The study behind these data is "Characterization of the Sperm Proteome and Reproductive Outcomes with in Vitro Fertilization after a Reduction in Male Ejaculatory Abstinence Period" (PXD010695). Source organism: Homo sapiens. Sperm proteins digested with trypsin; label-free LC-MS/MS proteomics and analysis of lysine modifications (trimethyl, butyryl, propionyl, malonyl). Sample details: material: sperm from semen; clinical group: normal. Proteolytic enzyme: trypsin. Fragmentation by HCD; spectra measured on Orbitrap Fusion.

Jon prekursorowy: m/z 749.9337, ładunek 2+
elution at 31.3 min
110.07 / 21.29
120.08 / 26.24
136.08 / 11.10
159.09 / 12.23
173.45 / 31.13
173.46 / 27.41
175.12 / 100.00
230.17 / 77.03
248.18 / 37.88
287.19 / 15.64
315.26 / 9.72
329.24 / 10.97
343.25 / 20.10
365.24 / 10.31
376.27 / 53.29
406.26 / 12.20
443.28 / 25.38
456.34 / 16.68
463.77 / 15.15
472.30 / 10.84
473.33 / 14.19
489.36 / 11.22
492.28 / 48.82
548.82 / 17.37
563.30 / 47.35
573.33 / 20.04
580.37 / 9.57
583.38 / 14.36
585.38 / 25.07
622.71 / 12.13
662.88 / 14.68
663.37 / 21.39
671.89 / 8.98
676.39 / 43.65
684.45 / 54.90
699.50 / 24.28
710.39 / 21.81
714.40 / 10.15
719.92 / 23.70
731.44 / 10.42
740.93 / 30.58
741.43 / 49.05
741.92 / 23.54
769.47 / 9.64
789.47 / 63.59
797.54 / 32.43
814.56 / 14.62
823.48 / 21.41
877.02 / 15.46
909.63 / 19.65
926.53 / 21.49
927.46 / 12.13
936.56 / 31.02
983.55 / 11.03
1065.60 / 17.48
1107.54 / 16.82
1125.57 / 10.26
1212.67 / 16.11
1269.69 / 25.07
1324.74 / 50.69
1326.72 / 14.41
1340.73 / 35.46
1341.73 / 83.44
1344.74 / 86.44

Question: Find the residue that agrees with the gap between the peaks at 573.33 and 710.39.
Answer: A difference of 137.06 is observed; it matches histidine (H), residue mass 137.06.

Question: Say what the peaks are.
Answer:
110.07  Imm-H
120.08  Imm-F
175.12  y1
230.17  intact tag
287.19  b1
406.26  a2
463.77  b6++
492.28  b7++
548.82  b8++
563.30  b3
573.33  y5
662.88  b10++
663.37  b10++ isotope
676.39  b4
710.39  y6
740.93  precursor-H2O++
741.43  precursor-H2O++ isotope
789.47  b5
823.48  y7
926.53  b6
936.56  y8
983.55  b7
1065.60  y9
1212.67  y10
1324.74  b10

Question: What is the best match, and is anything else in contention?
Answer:
1) [TMT6plex]-GFEIIHGLLDR	99%

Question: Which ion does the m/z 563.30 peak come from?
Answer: For m/z 563.30, the assignment is b3: the first 3 residues (GFE), charge 1+.

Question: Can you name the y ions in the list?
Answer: y1, y5, y6, y7, y8, y9 and y10.